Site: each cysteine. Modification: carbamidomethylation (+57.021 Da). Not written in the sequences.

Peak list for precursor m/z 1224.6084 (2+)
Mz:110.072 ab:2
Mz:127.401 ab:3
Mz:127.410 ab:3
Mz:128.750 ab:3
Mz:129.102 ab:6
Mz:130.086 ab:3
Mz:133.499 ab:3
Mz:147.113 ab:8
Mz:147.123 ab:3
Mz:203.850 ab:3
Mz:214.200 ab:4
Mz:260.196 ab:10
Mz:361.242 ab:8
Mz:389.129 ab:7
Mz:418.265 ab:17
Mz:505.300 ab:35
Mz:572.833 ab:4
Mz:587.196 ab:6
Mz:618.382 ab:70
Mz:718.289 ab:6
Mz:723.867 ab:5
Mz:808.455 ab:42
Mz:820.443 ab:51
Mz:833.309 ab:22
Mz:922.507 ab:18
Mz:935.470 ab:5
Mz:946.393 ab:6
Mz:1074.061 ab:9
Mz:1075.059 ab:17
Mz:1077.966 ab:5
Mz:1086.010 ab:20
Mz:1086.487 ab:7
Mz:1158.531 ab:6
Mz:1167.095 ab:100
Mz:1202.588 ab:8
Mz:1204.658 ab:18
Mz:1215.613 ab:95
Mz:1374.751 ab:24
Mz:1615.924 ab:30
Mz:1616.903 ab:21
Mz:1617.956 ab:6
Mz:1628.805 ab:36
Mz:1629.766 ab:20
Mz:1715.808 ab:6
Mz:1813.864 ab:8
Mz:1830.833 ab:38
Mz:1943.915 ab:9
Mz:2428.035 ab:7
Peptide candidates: {"N[+0.9840]GESSELDLQGIRIDSDISGTLK": "very strong"}
Mods: deamidation on N1
Calculated monoisotopic mass: 2447.2027 Da
Precursor mass error: -0.2 ppm
Protein match: Protein canopy homolog 2 (CNPY2, Q9Y2B0)
Residues: 112-134
Order not shown by the fragments: G2-E3, S5-E6, G11-I12, R13-I14
Identified fragments: y_22(2+) at 1167.095 | prec-H2O(2+) at 1215.613 | y_6 at 618.382 | y_8 at 820.443 | y_15(2+) at 808.455 | b_17 at 1830.833 | y_5 at 505.300 | y_15 at 1615.924 | y_13 at 1374.751 | b_8 at 833.309 | b_21-H2O(2+) at 1086.010 | y_11 at 1204.658 | y_17(2+) at 922.507 | y_4 at 418.265 | y_2 at 260.196 | b_18 at 1943.915 | y_20(2+) at 1074.061 | y_1 at 147.113 | y_3 at 361.242 | b_4 at 389.129 | b_21-NH3(2+) at 1086.487 | b_6-H2O at 587.196 | y_1-H2O at 129.102 | b_9 at 946.393 | b_16 at 1715.808 | b_7 at 718.289 | y_9 at 935.470 | y_1-NH3 at 130.086

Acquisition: Origin (species): Homo sapiens. The protease used was trypsin. Frag. method: HCD.